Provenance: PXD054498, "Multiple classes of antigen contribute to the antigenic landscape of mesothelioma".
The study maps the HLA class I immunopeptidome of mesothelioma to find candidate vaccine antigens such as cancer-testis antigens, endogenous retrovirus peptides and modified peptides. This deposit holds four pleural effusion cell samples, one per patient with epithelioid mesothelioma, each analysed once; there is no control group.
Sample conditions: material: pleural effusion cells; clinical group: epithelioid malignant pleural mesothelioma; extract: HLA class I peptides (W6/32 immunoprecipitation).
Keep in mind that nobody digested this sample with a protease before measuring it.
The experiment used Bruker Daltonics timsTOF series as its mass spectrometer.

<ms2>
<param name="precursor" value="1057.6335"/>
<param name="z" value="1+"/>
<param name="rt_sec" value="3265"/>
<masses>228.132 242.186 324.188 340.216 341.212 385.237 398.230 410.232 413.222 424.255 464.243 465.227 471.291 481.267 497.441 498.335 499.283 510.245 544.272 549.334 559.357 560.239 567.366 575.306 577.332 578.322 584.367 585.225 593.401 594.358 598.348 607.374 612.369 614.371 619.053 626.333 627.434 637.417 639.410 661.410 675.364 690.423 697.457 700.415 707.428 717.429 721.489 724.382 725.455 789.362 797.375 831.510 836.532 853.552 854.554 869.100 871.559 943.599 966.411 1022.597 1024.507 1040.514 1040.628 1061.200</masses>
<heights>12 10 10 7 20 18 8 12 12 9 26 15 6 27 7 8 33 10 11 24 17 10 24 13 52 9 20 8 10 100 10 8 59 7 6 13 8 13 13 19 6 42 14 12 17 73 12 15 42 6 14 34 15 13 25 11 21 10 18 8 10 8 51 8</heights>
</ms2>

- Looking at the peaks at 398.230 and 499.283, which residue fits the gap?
  gap=101.053; residue=threonine (T); residue mass=101.048

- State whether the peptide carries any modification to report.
  No modification to report.

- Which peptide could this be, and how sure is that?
  - NLIGTILKW	99%

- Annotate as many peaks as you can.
  228.132 → b2+
242.186 → int(LK)
341.212 → b3+
385.237 → int(LIGT)
398.230 → b4+
471.291 → a5+
481.267 → b5-H2O+
499.283 → b5+
559.357 → y4+
584.367 → a6+
594.358 → b6-H2O+
612.369 → b6+
697.457 → a7+
700.415 → y6-NH3+
707.428 → b7-H2O+
717.429 → y6+
725.455 → b7+
836.532 → b8-NH3+
853.552 → b8+
943.599 → y8+
1040.628 → precursor-NH3+

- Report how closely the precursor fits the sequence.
  The theoretical value, m/z 1057.6404, yields a relative error of -6.6 ppm.

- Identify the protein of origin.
  Rapamycin-insensitive companion of mTOR (RICTOR, Q6R327), residues 549 to 557.